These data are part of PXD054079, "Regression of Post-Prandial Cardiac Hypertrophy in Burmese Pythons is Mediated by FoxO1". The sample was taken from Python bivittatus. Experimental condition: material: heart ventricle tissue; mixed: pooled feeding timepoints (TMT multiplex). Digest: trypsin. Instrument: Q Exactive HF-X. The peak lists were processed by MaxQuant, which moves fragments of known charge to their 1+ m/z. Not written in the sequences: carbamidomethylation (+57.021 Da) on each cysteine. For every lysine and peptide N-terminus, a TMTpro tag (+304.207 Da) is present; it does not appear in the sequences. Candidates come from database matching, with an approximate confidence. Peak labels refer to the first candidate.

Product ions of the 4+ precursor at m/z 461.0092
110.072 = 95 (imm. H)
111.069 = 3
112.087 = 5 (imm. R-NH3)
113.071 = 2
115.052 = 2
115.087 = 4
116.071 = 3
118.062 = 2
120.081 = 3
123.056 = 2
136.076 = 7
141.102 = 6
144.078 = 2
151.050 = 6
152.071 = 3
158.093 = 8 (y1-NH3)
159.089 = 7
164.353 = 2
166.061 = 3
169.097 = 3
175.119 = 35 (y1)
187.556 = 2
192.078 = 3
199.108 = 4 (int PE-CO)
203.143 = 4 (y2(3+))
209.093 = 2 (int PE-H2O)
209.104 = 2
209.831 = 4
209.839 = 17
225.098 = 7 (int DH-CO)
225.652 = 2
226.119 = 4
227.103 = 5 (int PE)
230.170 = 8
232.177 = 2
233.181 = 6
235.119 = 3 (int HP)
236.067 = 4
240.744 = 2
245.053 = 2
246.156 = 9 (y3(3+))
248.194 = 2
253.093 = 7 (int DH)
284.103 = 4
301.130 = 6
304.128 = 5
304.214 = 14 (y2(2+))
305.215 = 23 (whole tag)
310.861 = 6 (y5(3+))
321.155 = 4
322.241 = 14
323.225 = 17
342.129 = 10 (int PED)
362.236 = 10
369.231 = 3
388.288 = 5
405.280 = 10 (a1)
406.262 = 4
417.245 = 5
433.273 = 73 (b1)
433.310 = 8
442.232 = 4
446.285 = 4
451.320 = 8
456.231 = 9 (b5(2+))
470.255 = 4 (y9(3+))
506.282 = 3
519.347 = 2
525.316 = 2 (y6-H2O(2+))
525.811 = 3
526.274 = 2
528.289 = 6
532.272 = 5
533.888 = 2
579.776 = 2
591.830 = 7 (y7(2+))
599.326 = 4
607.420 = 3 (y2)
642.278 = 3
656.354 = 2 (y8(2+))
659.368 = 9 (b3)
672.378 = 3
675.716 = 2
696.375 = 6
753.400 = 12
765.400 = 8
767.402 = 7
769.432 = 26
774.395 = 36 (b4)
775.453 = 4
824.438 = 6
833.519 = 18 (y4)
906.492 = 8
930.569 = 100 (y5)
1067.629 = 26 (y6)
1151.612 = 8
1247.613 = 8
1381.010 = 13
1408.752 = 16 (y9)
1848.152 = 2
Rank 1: QPEDHPPEKR [confident]
Modifications: only the fixed ones
Calculated monoisotopic mass: 1840.0088 Da
Mass error: -0.6 ppm
Intensity explained: 60%
Protein match: Novel acetylcholine receptor chaperone (TMEM35A, A0A9F2QXU4)
Measured neutral mass: 1840.008 Da